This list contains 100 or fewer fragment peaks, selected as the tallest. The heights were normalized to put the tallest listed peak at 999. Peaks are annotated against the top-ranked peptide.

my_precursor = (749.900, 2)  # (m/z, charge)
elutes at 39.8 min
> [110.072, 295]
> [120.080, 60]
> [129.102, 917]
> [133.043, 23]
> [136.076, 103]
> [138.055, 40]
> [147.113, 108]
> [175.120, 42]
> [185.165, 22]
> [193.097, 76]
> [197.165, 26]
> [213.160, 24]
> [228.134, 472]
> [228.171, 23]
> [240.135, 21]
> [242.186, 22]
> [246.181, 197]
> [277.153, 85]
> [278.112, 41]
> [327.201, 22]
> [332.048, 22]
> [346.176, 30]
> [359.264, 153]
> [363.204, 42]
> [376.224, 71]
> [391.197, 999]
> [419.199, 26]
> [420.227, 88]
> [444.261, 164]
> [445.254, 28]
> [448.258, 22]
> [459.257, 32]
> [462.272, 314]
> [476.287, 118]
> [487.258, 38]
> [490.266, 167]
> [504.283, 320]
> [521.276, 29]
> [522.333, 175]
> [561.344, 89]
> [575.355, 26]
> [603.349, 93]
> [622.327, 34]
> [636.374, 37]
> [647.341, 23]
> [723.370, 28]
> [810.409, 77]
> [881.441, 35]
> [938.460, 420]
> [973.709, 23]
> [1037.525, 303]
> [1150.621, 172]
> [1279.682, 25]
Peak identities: 147.113 -> y1 +K; 420.227 -> y3 +C[Carbamidomethyl]L; 521.276 -> y4 +T; 622.327 -> y5 +T; 723.370 -> y6 +T; 810.409 -> y7 +S; 881.441 -> y8 +A; 938.460 -> y9 +G; 1037.525 -> y10 +V; 1150.621 -> y11 +L; 462.272 -> b4; 561.344 -> b5 +V; 129.102 -> y1-H2O; 242.186 -> y2-H2O; 444.261 -> b4-H2O; 193.097 -> a2; 228.134 -> int(VGA); 133.043 -> imm. C(cam); 136.076 -> imm. Y
Peptide: GYKLVGASTTTC[Carbamidomethyl]LK [confident, 99%]
Mods: carbamidomethylation on C12
Monoisotopic mass: 1497.7861 Da
Matched intensity: 51%
Cleavages seen: 10 of 13
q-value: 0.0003
From protein: Sushi, von Willebrand factor type A, EGF and pentraxin domain-containing protein 1 (DPMN_082738, A0A9D3Y9T2)
Location: 2410-2423
Taxon: Dreissena polymorpha
Neutral mass: 1497.785 Da

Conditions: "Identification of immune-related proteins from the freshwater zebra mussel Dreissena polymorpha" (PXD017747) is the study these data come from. In terms of species, the sample is from Dreissena polymorpha. Digestion of the proteins employed trypsin. Data acquired on Q Exactive HF.